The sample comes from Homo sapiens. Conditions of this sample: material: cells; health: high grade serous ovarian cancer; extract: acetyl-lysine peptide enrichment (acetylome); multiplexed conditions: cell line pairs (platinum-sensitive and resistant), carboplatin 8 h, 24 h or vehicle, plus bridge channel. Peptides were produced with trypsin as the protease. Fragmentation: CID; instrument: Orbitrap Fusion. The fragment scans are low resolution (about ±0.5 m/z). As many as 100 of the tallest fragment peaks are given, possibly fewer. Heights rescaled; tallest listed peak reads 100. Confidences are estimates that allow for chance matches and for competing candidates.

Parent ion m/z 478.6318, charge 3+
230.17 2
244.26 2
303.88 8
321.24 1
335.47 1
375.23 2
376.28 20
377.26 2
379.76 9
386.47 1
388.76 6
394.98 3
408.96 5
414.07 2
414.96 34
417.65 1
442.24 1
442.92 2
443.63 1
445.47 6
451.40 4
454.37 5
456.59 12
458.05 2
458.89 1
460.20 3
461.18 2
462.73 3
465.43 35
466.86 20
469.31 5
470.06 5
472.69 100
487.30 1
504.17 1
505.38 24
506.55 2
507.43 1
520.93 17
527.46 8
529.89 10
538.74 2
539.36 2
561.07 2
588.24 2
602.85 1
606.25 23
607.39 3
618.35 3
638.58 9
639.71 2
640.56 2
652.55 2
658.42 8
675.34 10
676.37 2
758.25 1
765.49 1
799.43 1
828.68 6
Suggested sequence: [TMT6plex]-LIAMK[Acetyl]TEK[TMT6plex] (prob. 0.99)
Share of listed intensity explained: 72%; Backbone bonds with an ion: 5 of 7; From protein: Nuclear receptor coactivator 2 (NCOA2, Q15596); Position in protein: 781-788; Organism: Homo sapiens; Precursor neutral mass: 1432.874 Da; Order not fixed by the main ion series: L1-A3
Fragment matches:
376.28 → y1+
377.26 → y1+ iso1
379.76 → y4-H2O++
388.76 → y4++
414.96 → b5++
454.37 → y5++
456.59 → b2+ or b6-H2O++
465.43 → b6++
472.69 → p-H2O+++
505.38 → y2+
506.55 → y2+ iso1
520.93 → b7-H2O++
527.46 → b3+
529.89 → b7++
606.25 → y3+
607.39 → y3+ iso1
658.42 → b4+
828.68 → b5+